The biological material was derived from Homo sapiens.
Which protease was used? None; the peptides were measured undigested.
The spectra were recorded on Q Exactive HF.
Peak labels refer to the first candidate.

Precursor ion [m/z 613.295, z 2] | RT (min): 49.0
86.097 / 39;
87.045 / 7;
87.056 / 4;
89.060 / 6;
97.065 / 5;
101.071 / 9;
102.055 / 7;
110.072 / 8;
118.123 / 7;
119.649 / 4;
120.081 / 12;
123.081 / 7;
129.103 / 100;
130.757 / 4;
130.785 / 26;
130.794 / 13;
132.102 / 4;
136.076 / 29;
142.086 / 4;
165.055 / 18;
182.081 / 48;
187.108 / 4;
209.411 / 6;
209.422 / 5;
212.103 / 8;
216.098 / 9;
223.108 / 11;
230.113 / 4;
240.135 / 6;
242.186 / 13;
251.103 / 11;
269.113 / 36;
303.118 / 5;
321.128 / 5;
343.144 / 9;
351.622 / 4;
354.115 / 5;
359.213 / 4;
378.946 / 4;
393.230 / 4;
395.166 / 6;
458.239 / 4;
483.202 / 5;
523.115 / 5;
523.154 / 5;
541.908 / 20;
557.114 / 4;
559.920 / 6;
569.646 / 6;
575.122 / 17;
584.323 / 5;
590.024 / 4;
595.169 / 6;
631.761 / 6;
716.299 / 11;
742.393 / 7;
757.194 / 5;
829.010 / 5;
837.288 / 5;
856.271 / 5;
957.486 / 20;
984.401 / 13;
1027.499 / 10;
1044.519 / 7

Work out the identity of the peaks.
182.08 y1, 269.11 y2, 242.19 b2, 584.32 b5, 742.39 b7, 957.49 b9, 1044.52 b10, 251.10 y2-H2O, 1027.50 b10-NH3, 343.14 int PNM, 86.10 L/I immonium, 87.06 N immonium, 101.07 Q immonium, 136.08 Y immonium

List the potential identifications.
1) KLPNMGTSQSY, 99%

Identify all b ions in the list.
b2, b5, b7, b9 and b10.

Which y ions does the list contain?
y1 and y2.

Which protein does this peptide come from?
BBSome complex assembly protein BBS10 (BBS10, Q8TAM1), residues 579 to 589.